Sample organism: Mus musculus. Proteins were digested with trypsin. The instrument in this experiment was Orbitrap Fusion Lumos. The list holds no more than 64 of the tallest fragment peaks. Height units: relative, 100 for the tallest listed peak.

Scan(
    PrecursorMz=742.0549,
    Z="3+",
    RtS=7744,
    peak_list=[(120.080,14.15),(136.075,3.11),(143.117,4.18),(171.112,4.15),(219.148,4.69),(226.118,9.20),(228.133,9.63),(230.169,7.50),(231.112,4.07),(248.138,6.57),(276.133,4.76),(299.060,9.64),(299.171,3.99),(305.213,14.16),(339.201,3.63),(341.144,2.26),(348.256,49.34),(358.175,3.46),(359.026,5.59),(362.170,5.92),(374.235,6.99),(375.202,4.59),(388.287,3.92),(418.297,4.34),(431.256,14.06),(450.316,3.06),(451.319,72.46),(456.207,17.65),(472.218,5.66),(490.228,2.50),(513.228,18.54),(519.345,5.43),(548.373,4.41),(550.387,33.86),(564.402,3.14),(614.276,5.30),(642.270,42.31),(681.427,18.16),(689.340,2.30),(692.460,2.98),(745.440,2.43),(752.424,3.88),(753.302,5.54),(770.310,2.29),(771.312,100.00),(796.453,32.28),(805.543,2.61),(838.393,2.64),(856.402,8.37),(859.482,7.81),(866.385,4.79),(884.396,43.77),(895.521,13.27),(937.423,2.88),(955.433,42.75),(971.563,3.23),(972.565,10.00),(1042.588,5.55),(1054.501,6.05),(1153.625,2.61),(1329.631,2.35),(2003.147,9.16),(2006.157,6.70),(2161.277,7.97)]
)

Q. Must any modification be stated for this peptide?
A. Yes, the peptide is modified: a TMTpro tag on the N-terminus, trioxidation on C1 and a TMTpro tag on K14.

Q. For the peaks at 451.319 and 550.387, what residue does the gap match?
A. Here the gap is 99.068, a match for valine (V) with its residue mass of 99.068.

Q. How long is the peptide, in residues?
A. A total of 14 residues.

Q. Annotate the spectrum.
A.
451.319: y1 +K(+304.21)
550.387: y2 +V
681.427: y3 +M
796.453: y4 +D
895.521: y5 +V
1042.588: y6 +F
456.207: b1 +(+304.21)-C(+47.98)
513.228: b2 +G
642.270: b3 +E
771.312: b4 +E
884.396: b5 +I
955.433: b6 +A
1054.501: b7 +V
1329.631: b9 +QF
1153.625: y7-NH3
753.302: b4-H2O
866.385: b5-H2O
937.423: b6-H2O
614.276: a3
856.402: a5
143.117: internal AV-CO
171.112: internal AV
228.133: internal VQ
248.138: internal QF-CO
276.133: internal QF
299.171: internal AVQ
362.170: internal FVD
375.202: internal VQF
490.228: internal QFVD
120.080: F immonium
305.213: intact tag

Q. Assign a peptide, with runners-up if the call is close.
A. (+304.21)-C(+47.98)GEEIAVQFVDMVK(+304.21)
P(correct): 0.90

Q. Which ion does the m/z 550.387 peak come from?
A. m/z 550.387: y2, the last 2 residues (VK), charge 1+.